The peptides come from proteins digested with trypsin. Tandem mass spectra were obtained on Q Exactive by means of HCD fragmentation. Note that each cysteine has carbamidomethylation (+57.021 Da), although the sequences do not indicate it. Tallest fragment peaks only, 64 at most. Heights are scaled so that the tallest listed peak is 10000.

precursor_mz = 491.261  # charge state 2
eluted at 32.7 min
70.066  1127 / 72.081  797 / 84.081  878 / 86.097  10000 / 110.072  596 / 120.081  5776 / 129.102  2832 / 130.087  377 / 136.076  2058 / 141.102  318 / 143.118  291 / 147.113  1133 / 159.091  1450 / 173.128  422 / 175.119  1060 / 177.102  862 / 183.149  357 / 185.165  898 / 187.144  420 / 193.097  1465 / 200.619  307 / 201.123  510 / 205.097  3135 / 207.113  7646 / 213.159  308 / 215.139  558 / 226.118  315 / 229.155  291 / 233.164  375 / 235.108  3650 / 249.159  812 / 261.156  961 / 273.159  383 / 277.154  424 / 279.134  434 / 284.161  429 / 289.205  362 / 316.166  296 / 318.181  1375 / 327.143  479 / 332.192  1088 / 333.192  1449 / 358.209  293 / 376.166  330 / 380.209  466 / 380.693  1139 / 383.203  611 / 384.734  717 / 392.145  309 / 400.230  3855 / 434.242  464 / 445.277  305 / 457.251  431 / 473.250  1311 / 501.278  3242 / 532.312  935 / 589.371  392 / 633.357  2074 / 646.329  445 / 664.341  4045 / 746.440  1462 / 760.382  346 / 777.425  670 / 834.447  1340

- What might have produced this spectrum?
  FGLYTPGAR
Certainty: high
Other contenders: -

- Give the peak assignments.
  86.097 -> immonium L/I; 120.081 -> immonium F; 664.341 -> y6; 400.230 -> y4; 501.278 -> y5; 205.097 -> b2; 136.076 -> immonium Y; 318.181 -> b3; 834.447 -> y8; 70.066 -> immonium P; 175.119 -> y1; 177.102 -> a2; 249.159 -> int(LY-CO); 777.425 -> y7; 383.203 -> y4-NH3; 380.209 -> y7-H2O 2+; 646.329 -> y6-H2O; 277.154 -> int(LY); 226.118 -> int(PGA); 200.619 -> y4 2+
Apparently also in the isolation window: SFITSIANK, 2+, precursor 490.77. Ions: 147.113 -> y1; 235.108 -> b2; 261.156 -> y2; 332.192 -> y3; 445.277 -> y4; 532.312 -> y5; 633.357 -> y6; 746.440 -> y7